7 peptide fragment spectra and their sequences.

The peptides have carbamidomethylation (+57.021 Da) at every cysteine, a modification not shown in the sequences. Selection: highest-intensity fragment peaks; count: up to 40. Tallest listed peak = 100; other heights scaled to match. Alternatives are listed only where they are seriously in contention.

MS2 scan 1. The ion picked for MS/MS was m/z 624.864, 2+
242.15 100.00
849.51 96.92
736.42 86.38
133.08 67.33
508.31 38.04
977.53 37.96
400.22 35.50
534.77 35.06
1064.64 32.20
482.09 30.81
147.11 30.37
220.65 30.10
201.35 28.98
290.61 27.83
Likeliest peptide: SALQIIDTFLK
Posterior probability: 0.90
Formula: C58H97N13O17 | Explained intensity: 42% | Organism: Caenorhabditis elegans | Order taken from the database: S1-Q4, I6-D7, T8-L10
Identified fragments: 147.11 = y1, 400.22 = b4, 508.31 = y4, 736.42 = y6, 849.51 = y7

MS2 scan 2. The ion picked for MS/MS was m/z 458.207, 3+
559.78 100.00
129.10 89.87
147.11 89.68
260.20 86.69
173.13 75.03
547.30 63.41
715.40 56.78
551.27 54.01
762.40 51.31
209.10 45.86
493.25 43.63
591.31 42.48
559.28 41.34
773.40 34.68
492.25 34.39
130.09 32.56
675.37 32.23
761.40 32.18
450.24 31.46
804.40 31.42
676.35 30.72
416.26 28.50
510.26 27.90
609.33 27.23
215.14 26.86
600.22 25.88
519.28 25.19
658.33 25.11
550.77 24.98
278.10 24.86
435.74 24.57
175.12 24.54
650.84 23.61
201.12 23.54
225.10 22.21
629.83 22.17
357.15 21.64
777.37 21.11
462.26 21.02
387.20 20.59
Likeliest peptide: HSM[Oxidation]NNPEMLQR
Posterior probability: 0.99
Formula: C54H89N19O19S2 | Explained intensity: 18% | Organism: Caenorhabditis elegans | Order taken from the database: H1-S2, M3-N5, L9-Q10
Identified fragments: 175.12 = y1, 225.10 = b2, 387.20 = y6++, 416.26 = y3, 547.30 = y4, 600.22 = b5, 658.33 = y5-H2O, 676.35 = y5, 773.40 = y6

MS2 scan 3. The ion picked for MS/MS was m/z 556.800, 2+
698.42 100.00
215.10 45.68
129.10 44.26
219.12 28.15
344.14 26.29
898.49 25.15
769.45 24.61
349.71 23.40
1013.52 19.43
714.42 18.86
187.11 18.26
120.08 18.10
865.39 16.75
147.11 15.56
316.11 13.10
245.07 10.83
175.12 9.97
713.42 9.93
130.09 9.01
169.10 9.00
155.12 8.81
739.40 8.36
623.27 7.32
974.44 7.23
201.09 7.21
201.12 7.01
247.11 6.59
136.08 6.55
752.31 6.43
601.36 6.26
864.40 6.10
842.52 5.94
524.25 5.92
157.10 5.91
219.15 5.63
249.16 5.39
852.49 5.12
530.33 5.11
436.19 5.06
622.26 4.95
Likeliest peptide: VDEAPAEIIR
Posterior probability: 0.99
Formula: C48H81N13O17 | Explained intensity: 56% | Organism: Caenorhabditis elegans | Order taken from the database: E7-I9
Identified fragments: 169.10 = int AP, 175.12 = y1, 187.11 = a2, 201.09 = int EA, 215.10 = b2, 245.07 = int DE, 316.11 = int DEA, 344.14 = b3, 349.71 = y6++, 530.33 = y4, 601.36 = y5, 698.42 = y6, 769.45 = y7, 898.49 = y8, 1013.52 = y9

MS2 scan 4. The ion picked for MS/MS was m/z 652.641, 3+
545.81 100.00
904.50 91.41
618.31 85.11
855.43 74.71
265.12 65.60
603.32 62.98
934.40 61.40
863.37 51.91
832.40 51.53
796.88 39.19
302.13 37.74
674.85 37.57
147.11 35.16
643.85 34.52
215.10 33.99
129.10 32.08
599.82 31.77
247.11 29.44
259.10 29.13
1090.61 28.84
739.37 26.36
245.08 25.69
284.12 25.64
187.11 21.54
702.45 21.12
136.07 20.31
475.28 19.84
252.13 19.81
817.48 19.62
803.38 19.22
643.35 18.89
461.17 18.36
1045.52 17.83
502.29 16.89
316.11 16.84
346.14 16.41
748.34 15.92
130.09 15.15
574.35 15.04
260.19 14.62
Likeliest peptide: EYADEIGVSHPDEPNRK
Posterior probability: 0.99
Formula: C83H126N24O31 | Explained intensity: 40% | Organism: Caenorhabditis elegans | Order taken from the database: E1-Y2, G7-H10, P11-D12, E13-R16
Identified fragments: 129.10 = y1-H2O, 130.09 = y1-NH3, 136.07 = imm. Y, 147.11 = y1, 265.12 = a2, 316.11 = int ADE, 346.14 = b3-H2O, 461.17 = b4-H2O, 618.31 = y11++, 643.35 = y5, 674.85 = y12++, 739.37 = y13++, 796.88 = y14++, 832.40 = y15++, 855.43 = y7

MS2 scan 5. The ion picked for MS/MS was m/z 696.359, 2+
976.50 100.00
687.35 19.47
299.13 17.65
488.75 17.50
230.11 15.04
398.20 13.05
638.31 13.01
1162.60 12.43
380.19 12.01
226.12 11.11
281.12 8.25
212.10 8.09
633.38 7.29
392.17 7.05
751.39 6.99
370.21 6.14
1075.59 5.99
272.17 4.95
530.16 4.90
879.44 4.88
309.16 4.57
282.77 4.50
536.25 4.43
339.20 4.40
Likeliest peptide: QTSVPQIFVCGR
Posterior probability: 0.99
Formula: C60H98N18O18S | Explained intensity: 80% | Organism: Caenorhabditis elegans | Order taken from the database: Q1-T2, F8-V9, C10-R12
Identified fragments: 212.10 = b2-H2O, 226.12 = int PQ, 230.11 = b2, 299.13 = b3-H2O, 392.17 = y3, 398.20 = b4-H2O, 488.75 = y8++, 638.31 = y5, 687.35 = parent-H2O++, 751.39 = y6, 879.44 = y7, 976.50 = y8, 1075.59 = y9, 1162.60 = y10

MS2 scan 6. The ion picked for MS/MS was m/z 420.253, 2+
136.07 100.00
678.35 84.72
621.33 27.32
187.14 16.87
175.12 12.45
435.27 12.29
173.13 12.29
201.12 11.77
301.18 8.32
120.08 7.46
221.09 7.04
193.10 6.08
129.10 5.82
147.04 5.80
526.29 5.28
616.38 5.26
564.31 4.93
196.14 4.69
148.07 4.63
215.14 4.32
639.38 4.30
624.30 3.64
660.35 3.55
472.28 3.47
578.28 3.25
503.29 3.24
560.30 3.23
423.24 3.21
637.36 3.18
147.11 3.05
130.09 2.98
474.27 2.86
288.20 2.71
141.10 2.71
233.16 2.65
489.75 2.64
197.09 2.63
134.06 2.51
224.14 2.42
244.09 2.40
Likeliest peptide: SILPQPGK
Posterior probability: 0.90
Formula: C38H66N10O11 | Explained intensity: 13% | Organism: Caenorhabditis elegans | Order taken from the database: S1-I2, P4-Q5, P6-G7
Identified fragments: 129.10 = y1-H2O, 130.09 = y1-NH3, 147.11 = y1, 173.13 = a2, 201.12 = b2, 301.18 = y3, 526.29 = y5, 639.38 = y6

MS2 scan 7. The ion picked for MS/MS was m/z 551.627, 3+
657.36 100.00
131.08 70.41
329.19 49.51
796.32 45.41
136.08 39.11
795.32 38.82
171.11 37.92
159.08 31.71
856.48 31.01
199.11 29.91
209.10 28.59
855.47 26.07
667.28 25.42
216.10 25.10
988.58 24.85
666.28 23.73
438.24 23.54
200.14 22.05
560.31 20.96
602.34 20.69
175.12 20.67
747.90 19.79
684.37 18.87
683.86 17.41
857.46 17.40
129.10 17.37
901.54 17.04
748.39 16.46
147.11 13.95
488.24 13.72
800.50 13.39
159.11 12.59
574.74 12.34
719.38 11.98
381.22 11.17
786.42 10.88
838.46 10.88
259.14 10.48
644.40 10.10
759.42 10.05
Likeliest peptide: SAGAYSQSTGVEIVRK
Posterior probability: 0.99
Formula: C70H117N21O25 | Explained intensity: 35% | Organism: Caenorhabditis elegans | Order taken from the database: S1-A2, S6-Q7, G10-V11, E12-R15
Identified fragments: 129.10 = y1-H2O, 131.08 = a2, 136.08 = imm. Y, 147.11 = y1, 159.08 = b2, 216.10 = b3, 602.34 = y11++, 644.40 = y5, 683.86 = y12++, 684.37 = y12++ isotope, 719.38 = y13++, 747.90 = y14++, 800.50 = y7, 901.54 = y8, 988.58 = y9

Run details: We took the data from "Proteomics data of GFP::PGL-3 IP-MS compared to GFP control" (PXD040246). Biological source: Caenorhabditis elegans. Sample conditions: material: embryos; treatment: heat stress (26 °C); extract: GFP-Trap immunoprecipitation. Digested with trypsin. Fragmentation was carried out by HCD, with Orbitrap Exploris 480 as the instrument.